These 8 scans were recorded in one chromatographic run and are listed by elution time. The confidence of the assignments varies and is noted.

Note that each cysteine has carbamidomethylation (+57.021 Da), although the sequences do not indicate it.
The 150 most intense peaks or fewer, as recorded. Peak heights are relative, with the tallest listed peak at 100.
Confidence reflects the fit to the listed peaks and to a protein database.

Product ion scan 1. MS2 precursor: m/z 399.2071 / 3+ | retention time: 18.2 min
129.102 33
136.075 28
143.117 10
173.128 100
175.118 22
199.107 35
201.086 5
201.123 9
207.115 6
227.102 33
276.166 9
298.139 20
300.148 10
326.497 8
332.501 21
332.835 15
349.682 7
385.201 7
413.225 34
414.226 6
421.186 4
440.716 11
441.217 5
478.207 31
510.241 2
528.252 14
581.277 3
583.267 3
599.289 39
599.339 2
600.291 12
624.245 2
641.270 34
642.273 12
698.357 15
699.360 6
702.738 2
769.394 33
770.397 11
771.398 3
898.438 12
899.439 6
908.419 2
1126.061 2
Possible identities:
1. SLPEAVADHTR	firm
Intensity explained: 75% | From protein: Divalent metal cation transporter MntH (mntH, A0R3T6)
Fragment matches:
a2 173.128
y1 175.118
int(PE-CO) 199.107
int(EA) 201.086
b2 201.123
y3²⁺ 207.115
int(PE) 227.102
y2 276.166
int(PEA) 298.139
y5²⁺ 300.148
y9³⁺ 332.501
y9³⁺ iso1 332.835
y6²⁺ 349.682
y7²⁺ 385.201
y3 413.225
y3 iso1 414.226
y8-H2O²⁺ 440.716
y8-H2O²⁺ iso1 441.217
y4-H2O 510.241
y4 528.252
y5-H2O 581.277
int(PEAVAD) 583.267
y5 599.289
y5 iso1 600.291
y6 698.357
y6 iso1 699.360
y7 769.394
y7 iso1 770.397
y7 iso2 771.398
y8 898.438
y8 iso1 899.439

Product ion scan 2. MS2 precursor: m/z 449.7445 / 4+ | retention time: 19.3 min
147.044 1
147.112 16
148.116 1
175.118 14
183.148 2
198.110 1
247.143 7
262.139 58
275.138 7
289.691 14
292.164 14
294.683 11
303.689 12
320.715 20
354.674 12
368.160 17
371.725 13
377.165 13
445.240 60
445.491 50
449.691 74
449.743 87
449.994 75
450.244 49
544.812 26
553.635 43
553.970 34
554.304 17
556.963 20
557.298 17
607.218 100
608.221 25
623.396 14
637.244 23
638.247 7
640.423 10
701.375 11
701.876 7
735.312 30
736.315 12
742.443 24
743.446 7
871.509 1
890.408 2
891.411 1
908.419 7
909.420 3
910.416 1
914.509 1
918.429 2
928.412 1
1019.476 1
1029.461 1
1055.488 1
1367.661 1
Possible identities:
1. HTRPTDAEFTPLVRR	good
Intensity explained: 50% | From protein: tRNA pseudouridine synthase A (truA, I7FGI9)
Fragment matches:
y1 175.118
b3²⁺ 198.110
y5²⁺ 320.715
b6²⁺ 354.674
precursor-H2O⁴⁺ 445.240
precursor-NH3⁴⁺ 445.491
precursor⁴⁺ 449.743
precursor⁴⁺ iso1 449.994
precursor⁴⁺ iso2 450.244
y9²⁺ 544.812
y14³⁺ 553.635
y14³⁺ iso1 553.970
y14³⁺ iso2 554.304
y5-NH3 623.396
y5 640.423
y12²⁺ 701.375
y12²⁺ iso1 701.876
y7-NH3 871.509
b8-H2O 890.408
b8-H2O iso1 891.411
b8 908.419
b8 iso1 909.420
b8 iso2 910.416
b9 1055.488

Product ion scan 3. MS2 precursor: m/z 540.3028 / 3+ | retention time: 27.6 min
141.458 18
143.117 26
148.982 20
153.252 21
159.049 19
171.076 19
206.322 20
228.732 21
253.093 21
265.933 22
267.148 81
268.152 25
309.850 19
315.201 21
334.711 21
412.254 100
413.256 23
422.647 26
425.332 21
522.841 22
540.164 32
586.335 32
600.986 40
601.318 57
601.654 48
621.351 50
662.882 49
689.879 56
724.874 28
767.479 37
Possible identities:
1. FFTGQVTAAGKVPPAK	good
Intensity explained: 34%
Fragment matches:
a2 267.148
a2 iso1 268.152
y3 315.201
y4 412.254
y4 iso1 413.256
y14²⁺ 662.882
y8 767.479

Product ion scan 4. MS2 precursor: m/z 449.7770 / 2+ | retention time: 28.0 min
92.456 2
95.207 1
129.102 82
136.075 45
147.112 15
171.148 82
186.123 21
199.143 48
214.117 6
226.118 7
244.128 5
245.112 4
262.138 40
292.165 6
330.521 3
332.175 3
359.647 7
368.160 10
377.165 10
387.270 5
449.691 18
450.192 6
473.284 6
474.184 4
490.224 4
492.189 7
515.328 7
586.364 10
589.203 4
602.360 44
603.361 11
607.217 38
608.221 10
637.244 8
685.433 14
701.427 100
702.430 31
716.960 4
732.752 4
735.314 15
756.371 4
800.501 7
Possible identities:
1. NVVLGQIR	good
Intensity explained: 8% | From protein: Trehalose monomycolate transport factor A (ttfA, A0QQF4)
Fragment matches:
a2 186.123
b2 214.117
y4 473.284
y5 586.364
y6 685.433

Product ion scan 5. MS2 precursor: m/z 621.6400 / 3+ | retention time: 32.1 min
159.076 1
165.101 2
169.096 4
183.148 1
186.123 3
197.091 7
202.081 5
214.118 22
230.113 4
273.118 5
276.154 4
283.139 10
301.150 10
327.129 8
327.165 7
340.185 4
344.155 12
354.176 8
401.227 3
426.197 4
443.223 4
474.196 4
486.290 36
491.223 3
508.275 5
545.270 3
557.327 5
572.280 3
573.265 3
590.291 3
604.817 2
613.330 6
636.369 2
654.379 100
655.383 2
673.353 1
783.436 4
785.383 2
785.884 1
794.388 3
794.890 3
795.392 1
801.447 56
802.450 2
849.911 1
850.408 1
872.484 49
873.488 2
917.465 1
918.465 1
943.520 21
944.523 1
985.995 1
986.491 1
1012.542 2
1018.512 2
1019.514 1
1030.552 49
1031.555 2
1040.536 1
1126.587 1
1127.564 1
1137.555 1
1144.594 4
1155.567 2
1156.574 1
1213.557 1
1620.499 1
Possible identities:
1. FQGFEVHTASNGAAALDK	tentative
Fragment matches:
y16-H2O²⁺ 785.383
y16-H2O²⁺ iso1 785.884
y16²⁺ 794.388
y16²⁺ iso1 794.890
y16²⁺ iso2 795.392
b17-H2O²⁺ 849.911
b17-H2O²⁺ iso1 850.408
y10 917.465
y10 iso1 918.465
y11 1018.512
y11 iso1 1019.514
y12-H2O 1137.555
y12 1155.567
y12 iso1 1156.574

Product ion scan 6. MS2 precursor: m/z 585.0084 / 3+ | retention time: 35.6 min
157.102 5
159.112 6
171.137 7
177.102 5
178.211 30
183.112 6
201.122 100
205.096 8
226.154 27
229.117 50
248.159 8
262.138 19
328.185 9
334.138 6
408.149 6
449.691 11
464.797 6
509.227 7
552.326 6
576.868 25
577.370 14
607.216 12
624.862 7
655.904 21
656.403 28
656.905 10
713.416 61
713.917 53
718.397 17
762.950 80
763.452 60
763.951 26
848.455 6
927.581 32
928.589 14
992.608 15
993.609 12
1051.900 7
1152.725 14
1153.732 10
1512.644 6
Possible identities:
1. DLVDSAPKPLLEKVTK	good
Intensity explained: 75% | From protein: Large ribosomal subunit protein bL12 (rplL, I7G5C1)
Fragment matches:
a2 201.122
int(PK) 226.154
b2 229.117
y2 248.159
b3 328.185
y10²⁺ 576.868
y10²⁺ iso1 577.370
y12²⁺ 655.904
y12²⁺ iso1 656.403
y12²⁺ iso2 656.905
y13²⁺ 713.416
y13²⁺ iso1 713.917
y14²⁺ 762.950
y14²⁺ iso1 763.452
y14²⁺ iso2 763.951
y8 927.581
y8 iso1 928.589
y10 1152.725
y10 iso1 1153.732

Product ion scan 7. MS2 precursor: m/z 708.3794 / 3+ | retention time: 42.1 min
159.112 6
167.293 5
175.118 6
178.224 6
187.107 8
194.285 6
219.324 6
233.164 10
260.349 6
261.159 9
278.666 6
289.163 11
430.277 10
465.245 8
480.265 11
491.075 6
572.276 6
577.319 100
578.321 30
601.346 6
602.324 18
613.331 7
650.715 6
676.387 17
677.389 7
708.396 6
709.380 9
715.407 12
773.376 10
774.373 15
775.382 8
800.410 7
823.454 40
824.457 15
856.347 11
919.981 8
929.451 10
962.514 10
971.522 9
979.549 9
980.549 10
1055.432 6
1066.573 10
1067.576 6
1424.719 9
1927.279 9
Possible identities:
1. VSVGGTVVADTASGVFVPPHAR	good
Intensity explained: 56% | From protein: Molybdenum import ATP-binding protein ModC (MSMEG_2014, A0QTZ0)
Fragment matches:
a2 159.112
y1 175.118
b2 187.107
y5²⁺ 289.163
y4 480.265
y5 577.319
y5 iso1 578.321
y6 676.387
y6 iso1 677.389
y7 823.454
y7 iso1 824.457
y9-NH3 962.514
y9 979.549
y9 iso1 980.549
y10 1066.573
y10 iso1 1067.576
y14 1424.719

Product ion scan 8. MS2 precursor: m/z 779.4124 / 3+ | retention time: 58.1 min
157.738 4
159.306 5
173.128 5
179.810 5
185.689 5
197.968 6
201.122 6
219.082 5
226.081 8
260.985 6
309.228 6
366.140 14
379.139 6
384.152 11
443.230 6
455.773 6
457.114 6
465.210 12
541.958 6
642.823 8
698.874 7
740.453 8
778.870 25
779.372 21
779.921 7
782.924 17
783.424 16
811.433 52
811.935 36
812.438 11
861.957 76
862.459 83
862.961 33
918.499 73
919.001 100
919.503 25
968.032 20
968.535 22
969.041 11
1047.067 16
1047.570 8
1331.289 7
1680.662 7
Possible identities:
1. ENGTVITGPALEEAVDRVVGGPR	good
Intensity explained: 79% | From protein: ATP-dependent zinc metalloprotease FtsH (ftsH, I7GG40)
Fragment matches:
int(TV-CO) 173.128
int(TV) 201.122
b2-H2O 226.081
b4-H2O 384.152
y13²⁺ 698.874
y7 740.453
y15²⁺ 782.924
y15²⁺ iso1 783.424
y16²⁺ 811.433
y16²⁺ iso1 811.935
y16²⁺ iso2 812.438
y17²⁺ 861.957
y17²⁺ iso1 862.459
y17²⁺ iso2 862.961
y18²⁺ 918.499
y18²⁺ iso1 919.001
y18²⁺ iso2 919.503
y19²⁺ 968.032
y19²⁺ iso1 968.535
y19²⁺ iso2 969.041
y21²⁺ 1047.067
y21²⁺ iso1 1047.570

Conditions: Sample source (organism): Mycolicibacterium smegmatis. The sample: material: cells; genotype: wild type (untagged); time: stationary phase (24 h); medium: Middlebrook 7H9 with 0.2% glycerol and 0.05% Tween 80; extract: anti-FLAG immunoprecipitation eluate. The peptides come from proteins digested with trypsin. Tandem mass spectra were obtained on Orbitrap Fusion Lumos by means of HCD fragmentation.